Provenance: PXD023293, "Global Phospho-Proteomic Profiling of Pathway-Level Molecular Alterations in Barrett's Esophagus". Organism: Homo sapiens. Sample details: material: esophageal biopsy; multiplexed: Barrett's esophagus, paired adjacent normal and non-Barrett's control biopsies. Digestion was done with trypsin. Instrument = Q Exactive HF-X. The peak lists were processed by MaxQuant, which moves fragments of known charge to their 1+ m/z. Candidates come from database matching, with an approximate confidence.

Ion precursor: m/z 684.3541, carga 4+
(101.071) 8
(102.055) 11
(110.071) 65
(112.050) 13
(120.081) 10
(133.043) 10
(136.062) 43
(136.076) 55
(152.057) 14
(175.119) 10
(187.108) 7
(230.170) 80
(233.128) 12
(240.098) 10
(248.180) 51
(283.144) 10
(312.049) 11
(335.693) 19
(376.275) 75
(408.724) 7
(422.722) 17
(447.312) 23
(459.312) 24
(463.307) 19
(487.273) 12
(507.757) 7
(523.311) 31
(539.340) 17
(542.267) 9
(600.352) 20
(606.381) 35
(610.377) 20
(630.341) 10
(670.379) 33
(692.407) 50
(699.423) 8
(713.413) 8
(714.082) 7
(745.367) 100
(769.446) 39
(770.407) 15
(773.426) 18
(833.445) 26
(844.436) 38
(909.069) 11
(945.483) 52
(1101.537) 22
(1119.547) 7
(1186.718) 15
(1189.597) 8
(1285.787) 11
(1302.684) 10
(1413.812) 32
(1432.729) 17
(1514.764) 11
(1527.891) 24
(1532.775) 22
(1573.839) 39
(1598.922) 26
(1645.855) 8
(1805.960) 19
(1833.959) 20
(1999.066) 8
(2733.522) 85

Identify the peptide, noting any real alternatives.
{"(+229.16)-QELVNQK(+229.16)DC(+57.02)PYMC(+57.02)AYK(+229.16)": "near certain, 99%"}

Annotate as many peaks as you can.
Imm-Q at 101.07, Imm-E at 102.06, Imm-C(cam) at 133.04, Imm-Y at 136.08, cleaved tag at 230.17, y1 at 376.28, b2 at 487.27, y2 at 539.34, b3 at 600.35, y3 at 610.38, b4 at 699.42, y4 at 770.41, b8 at 1413.81, b9 at 1573.84, a11 at 1805.96, b11 at 1833.96

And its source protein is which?
Phosphatidylinositol transfer protein alpha isoform (PITPNA, Q00169), residues 179 to 194.